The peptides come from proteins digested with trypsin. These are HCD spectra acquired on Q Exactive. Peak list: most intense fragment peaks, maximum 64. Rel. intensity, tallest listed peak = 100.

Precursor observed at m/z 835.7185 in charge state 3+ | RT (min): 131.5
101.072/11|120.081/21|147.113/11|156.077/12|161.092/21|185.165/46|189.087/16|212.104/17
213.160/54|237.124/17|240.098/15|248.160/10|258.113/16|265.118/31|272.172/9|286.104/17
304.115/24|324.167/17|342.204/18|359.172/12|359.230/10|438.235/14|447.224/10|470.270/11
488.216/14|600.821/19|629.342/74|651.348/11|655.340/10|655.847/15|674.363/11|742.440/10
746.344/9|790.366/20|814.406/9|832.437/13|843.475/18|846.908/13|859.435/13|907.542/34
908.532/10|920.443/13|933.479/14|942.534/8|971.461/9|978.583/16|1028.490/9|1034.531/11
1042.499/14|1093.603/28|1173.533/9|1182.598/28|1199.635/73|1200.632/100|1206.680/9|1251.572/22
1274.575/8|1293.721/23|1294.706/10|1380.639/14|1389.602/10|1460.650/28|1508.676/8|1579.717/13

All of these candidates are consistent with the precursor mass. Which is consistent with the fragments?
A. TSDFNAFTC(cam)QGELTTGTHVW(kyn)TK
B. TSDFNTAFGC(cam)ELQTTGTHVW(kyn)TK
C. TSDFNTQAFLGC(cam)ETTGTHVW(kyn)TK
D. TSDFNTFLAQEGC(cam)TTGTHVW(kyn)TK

Final answer: D, TSDFNTFLAQEGC(cam)TTGTHVW(kyn)TK. Matched fragment ions of the b and y series: 9 for A, 10 for B, 11 for C and 16 for D.

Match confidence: 0.90
Fragment assignments:
- immonium Q, 101.07
- immonium F, 120.08
- y1, 147.11
- a2, 161.09
- b2, 189.09
- y2, 248.16
- b3-H2O, 286.10
- b3, 304.12
- y3, 438.24
- y5, 674.36
- y14^2+, 790.37
- y7, 832.44
- y15^2+, 846.91
- y16^2+, 920.44
- y8, 933.48
- y9, 1034.53
- y11, 1251.57
- y12, 1380.64
- y13, 1508.68
- y14, 1579.72